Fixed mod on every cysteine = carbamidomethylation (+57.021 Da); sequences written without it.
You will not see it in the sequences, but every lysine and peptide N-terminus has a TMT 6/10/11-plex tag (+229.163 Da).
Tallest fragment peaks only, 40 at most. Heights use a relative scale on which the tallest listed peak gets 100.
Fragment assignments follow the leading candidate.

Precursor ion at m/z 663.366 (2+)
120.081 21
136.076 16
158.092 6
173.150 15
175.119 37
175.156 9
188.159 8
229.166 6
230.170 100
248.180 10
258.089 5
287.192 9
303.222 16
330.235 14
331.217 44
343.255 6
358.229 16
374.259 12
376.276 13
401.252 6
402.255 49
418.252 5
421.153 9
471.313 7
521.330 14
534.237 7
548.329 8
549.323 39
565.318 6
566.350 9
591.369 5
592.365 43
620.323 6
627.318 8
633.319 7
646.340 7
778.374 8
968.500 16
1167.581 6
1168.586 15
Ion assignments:
imm F	120.08
imm Y	136.08
y1-17	158.09
y1	175.12
tag ion	230.17
a1	330.24
b1	358.23
y3-17	418.25
int. PCY	421.15
int. PCYI	534.24
b4	778.37
y7	968.50
Interpretation: QPCYILFR - good
PTMs: only the fixed ones
Chemical formula: C59[13C]4H97N14[15N]O14S
Calculated mass: 1324.7165 Da
Bond coverage: 3 of 7
Source protein: Twinfilin-1 (TWF1, Q12792)
Location: 65-72
Observed mass: 1324.717 Da
Order not shown by the fragments: P2-Y4, I5-F7

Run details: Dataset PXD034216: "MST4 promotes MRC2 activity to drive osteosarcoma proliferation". Organism: Homo sapiens. Sample details: strain: SaOS-2; material: osteosarcoma cells; tmt mix: MST4 overexpression and empty vector control, three replicates each. Cleaved with trypsin. Tandem mass spectra were obtained on Orbitrap Fusion by means of HCD fragmentation.